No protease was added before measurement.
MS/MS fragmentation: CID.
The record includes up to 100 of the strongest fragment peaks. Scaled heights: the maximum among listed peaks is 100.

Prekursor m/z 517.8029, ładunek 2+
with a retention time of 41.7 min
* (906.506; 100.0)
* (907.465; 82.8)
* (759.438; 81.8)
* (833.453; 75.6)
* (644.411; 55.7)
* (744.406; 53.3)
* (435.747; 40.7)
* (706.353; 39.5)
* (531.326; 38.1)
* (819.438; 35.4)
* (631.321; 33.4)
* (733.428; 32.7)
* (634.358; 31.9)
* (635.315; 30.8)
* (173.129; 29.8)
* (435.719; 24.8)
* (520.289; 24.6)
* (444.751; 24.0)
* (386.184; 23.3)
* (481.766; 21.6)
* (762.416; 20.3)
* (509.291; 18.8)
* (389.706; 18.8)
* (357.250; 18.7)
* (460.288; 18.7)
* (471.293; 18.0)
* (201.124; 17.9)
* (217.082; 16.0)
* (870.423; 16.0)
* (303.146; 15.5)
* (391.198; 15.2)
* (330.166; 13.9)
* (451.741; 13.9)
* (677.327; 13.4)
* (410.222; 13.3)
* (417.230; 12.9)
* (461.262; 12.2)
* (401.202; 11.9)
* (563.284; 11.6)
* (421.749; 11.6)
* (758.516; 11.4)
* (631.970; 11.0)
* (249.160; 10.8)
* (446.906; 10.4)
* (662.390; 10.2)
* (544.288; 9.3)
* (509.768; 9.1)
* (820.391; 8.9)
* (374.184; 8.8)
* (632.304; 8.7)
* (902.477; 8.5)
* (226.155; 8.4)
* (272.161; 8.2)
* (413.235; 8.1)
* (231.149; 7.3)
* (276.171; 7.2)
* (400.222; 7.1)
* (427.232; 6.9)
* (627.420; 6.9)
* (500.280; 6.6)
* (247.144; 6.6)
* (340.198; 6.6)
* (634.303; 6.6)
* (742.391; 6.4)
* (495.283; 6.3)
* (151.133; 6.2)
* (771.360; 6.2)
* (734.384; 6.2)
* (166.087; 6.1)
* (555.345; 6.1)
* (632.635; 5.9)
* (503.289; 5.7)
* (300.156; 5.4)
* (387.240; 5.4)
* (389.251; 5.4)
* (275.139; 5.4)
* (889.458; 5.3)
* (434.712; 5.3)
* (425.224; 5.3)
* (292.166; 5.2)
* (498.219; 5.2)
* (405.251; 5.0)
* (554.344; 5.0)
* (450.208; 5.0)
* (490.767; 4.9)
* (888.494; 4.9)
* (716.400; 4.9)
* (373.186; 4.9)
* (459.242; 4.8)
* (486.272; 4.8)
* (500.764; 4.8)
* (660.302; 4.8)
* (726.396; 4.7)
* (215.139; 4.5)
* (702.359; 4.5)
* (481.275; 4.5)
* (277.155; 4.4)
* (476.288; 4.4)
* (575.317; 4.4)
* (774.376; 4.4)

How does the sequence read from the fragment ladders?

The 2+ precursor ion, m/z 517.8029, has neutral mass 1033.591 Da.

y ions: C-terminus first, starting mass water plus a proton (19.018):
y? 389.251: +370.233 = an unresolved gap
y? 460.288: +71.037 = A
y? 531.326: +71.038 = A
y? 644.411: +113.085 = L/I
y? 759.438: +115.027 = D
y? 906.506: +147.068 = F
Subtract the last y ion from the whole peptide (MH+): 128.09 = K

b series, reading in from the N-terminus, initial value a proton (1.007):
b2 276.171: +275.164 = maybe F + K; order not shown
b3 391.198: +115.027 = D
b5 575.317: +184.119 = maybe A + L/I; order not shown

These steps get as far as KFDLAA[370.233], leaving the gaps open. Leu and Ile weigh the same, so both are written L.

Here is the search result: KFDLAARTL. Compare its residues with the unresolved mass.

Gap 370.233 -> RTL (370.233)
Calculated mass 1033.592 Da; observed 1033.591 Da.

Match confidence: 99%
What each peak is:
* 906.506 = y(8)+
* 759.438 = y(7)+
* 644.411 = y(6)+
* 531.326 = y(5)+
* 444.751 = y(8)-H2O++
* 509.291 = p-NH3++
* 460.288 = y(4)+
* 391.198 = b(3)+
* 276.171 = b(2)+
* 300.156 = DLA internal
* 389.251 = y(3)+
* 888.494 = y(8)-H2O+
* 373.186 = b(3)-H2O+
* 486.272 = b(4)-H2O+
* 215.139 = y(2)-H2O+
* 575.317 = b(5)+